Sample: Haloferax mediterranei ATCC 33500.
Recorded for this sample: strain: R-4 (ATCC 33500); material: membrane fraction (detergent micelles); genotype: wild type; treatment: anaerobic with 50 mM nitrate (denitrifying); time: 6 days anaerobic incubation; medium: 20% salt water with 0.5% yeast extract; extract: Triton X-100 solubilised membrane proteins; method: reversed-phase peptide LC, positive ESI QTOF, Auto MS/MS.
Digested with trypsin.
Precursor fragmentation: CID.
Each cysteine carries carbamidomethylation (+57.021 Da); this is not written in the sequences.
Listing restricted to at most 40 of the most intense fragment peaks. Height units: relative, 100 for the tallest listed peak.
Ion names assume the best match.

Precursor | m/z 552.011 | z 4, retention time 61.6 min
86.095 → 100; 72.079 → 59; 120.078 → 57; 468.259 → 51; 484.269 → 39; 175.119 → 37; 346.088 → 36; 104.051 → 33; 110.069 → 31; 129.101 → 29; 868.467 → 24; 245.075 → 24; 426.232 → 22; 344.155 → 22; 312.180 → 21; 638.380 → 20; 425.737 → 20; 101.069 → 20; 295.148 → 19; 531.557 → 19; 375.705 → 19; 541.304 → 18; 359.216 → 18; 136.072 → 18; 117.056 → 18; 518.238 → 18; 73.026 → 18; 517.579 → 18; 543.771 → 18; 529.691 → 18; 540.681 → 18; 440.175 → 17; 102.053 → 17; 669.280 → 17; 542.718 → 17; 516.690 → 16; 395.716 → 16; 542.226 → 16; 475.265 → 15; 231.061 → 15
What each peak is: y(1) +R at 175.119; y(2) +H at 312.180; y(4) +GV at 468.259; y(6) +GL at 638.380; y(8) +ET at 868.467; y(9)++ +V at 484.269; b(11)++ at 669.280; y(2)-NH3 at 295.148; y(8)-H2O++ at 425.737; y(9)-H2O++ at 475.265; DD internal at 231.061; DE internal at 245.075; DDD internal at 346.088; immonium V at 72.079; immonium L/I at 86.095; immonium M at 104.051; immonium H at 110.069; immonium F at 120.078
Match: FEKDEMDDDLVETGLGVHR, probability 90%
Modified residues: none
Calculated monoisotopic mass: 2204.0056 Da
Matched intensity: 60%
Bond coverage: 6 of 18
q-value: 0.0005
From protein: Aspartate--tRNA(Asp/Asn) ligase (aspS, I3R2A4)
Location: 47-65
Precursor neutral mass: 2204.015 Da
Order not shown by the fragments: F1-L10, E12-T13, G14-L15, G16-V17